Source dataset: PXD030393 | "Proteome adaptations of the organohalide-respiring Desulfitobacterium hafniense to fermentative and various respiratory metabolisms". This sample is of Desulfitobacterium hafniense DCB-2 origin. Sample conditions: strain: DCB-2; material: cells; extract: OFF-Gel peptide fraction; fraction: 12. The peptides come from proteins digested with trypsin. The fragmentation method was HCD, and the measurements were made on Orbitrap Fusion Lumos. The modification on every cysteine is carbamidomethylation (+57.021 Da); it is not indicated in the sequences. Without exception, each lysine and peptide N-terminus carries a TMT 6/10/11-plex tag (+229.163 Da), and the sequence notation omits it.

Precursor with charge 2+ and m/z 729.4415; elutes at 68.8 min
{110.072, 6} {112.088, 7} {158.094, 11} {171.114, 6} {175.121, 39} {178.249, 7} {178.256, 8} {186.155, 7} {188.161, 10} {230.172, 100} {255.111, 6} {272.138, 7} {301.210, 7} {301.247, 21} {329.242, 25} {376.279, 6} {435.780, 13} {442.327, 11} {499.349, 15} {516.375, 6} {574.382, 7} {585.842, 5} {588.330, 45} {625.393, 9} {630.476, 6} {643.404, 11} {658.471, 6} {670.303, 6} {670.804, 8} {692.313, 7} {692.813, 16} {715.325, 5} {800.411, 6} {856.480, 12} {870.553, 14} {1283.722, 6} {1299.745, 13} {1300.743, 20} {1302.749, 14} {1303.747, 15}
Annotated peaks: 175.121 is y1 +R, 588.330 is y4 +WNI, 800.411 is y6 +PD, 301.210 is b1 +A, 658.471 is b2 +K, 870.553 is b4 +PD, 435.780 is b4++, 585.842 is b6++ +WN, 158.094 is y1-NH3, 630.476 is a2, 112.088 is Imm-R-NH3, 230.172 is cleaved tag
ID: AKPDWNIR - firm, 98%
Elemental formula: C61[13C]8H110N16[15N]2O16 | Theoretical neutral mass: 1456.8556 Da | Bond coverage: 5 of 7 | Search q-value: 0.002 | Protein: Histone deacetylase superfamily (Dhaf_2733, B8FWE7) | Location: 326-333 | Residues whose order the peaks leave open: P3-D4, W5-N6